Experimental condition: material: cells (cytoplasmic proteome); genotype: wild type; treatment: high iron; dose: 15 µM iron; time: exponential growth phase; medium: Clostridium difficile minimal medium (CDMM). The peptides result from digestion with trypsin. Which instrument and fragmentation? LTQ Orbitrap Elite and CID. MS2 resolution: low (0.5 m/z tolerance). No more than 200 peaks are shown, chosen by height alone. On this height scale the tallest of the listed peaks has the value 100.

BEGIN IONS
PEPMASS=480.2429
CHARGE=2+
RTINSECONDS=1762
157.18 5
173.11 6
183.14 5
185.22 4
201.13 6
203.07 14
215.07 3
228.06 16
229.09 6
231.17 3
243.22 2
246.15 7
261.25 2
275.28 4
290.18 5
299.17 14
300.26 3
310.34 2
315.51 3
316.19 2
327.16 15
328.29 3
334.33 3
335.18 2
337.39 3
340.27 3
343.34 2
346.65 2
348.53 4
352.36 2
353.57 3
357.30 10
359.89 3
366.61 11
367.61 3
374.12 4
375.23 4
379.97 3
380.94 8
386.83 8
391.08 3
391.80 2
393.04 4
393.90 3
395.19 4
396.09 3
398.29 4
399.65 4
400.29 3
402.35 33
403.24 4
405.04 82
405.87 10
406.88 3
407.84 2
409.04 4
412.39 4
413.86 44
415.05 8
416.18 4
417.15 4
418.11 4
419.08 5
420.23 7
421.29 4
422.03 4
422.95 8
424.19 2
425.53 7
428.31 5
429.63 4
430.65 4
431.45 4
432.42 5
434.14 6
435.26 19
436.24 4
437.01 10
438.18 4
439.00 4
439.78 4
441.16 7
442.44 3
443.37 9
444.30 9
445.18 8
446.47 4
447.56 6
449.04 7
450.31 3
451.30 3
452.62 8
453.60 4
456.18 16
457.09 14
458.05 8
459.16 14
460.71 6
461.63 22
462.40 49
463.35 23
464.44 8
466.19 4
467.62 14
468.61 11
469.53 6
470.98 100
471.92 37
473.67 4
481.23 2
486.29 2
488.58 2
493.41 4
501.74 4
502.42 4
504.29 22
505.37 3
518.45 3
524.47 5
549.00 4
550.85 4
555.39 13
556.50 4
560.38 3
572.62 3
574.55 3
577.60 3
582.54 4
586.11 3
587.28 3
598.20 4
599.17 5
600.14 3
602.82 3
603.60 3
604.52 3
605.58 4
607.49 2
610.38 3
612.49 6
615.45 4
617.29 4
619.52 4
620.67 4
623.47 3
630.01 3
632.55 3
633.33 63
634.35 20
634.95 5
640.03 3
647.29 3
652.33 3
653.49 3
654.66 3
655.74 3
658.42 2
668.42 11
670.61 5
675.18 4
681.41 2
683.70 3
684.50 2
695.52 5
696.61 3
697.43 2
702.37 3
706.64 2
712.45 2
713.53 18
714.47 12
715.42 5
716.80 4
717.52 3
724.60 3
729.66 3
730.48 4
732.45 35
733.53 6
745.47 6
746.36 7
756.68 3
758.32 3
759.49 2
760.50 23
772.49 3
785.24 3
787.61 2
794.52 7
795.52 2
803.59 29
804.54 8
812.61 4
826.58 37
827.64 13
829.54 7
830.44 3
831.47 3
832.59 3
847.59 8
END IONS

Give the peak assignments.
y2 290.18, y3 405.04, y4 504.29, y5 633.33, y6 732.45, y7 803.59, y7^2 402.35, b3 228.06, b4 327.16, b5 456.18, b6 555.39, precursor-H2O^2 470.98, y3 13C 405.87, y4 13C 505.37, b6 13C 556.50, y5 13C 634.35, y6 13C 733.53, y7 13C 804.54

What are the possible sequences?
* GVAVEVDDR (confidence 0.99)

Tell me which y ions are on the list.
y2, y3, y4, y5, y6 and y7.

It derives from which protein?
Proline--tRNA ligase 2 (proS2, Q18CD7), residues 322 to 330.

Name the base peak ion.
m/z: 470.98 | Ion: precursor-H2O^2 | Description: the whole peptide after loss of water